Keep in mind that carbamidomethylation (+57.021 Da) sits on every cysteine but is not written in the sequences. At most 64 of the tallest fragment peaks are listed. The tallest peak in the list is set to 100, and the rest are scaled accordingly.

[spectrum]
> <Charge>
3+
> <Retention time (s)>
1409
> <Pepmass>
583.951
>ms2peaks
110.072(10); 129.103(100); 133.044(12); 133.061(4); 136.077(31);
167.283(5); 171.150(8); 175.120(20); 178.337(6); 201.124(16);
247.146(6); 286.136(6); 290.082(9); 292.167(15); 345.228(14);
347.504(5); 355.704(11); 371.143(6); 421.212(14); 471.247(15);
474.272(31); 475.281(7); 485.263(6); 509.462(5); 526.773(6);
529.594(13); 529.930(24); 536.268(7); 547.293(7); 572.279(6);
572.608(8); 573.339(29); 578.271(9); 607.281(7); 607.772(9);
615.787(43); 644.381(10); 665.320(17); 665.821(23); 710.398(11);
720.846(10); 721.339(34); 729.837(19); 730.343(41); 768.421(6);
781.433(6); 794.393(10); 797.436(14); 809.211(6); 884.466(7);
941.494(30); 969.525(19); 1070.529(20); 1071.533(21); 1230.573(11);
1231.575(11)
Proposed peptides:
- YKEVCEGSSHVEAVR, high
PTMs: only the fixed ones; Theoretical neutral mass: 1748.8152 Da; Intensity explained: 62%; Backbone bonds with an ion: 13 of 14; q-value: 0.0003; Order not shown by the fragments: A13-V14
Identified fragments: 110.072 = imm. H, 133.044 = imm. C(cam), 136.077 = imm. Y, 175.120 = y1, 290.082 = int(CE), 292.167 = b2, 345.228 = y3, 355.704 = y6^2, 421.212 = b3, 471.247 = y9^2, 474.272 = y4, 529.594 = y14^3, 529.930 = y14^3 13C, 573.339 = y5, 578.271 = precursor-17^3, 607.281 = y11-17^2, 615.787 = y11^2, 665.320 = y12^2, 665.821 = y12^2 13C, 710.398 = y6, 720.846 = y13-18^2, 721.339 = y13-17^2, 729.837 = y13^2, 797.436 = y7, 884.466 = y8, 941.494 = y9, 1070.529 = y10, 1071.533 = y10 13C, 1230.573 = y11, 1231.575 = y11 13C

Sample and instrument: The peptides come from proteins digested with trypsin. Acquired on Orbitrap Fusion Lumos with HCD.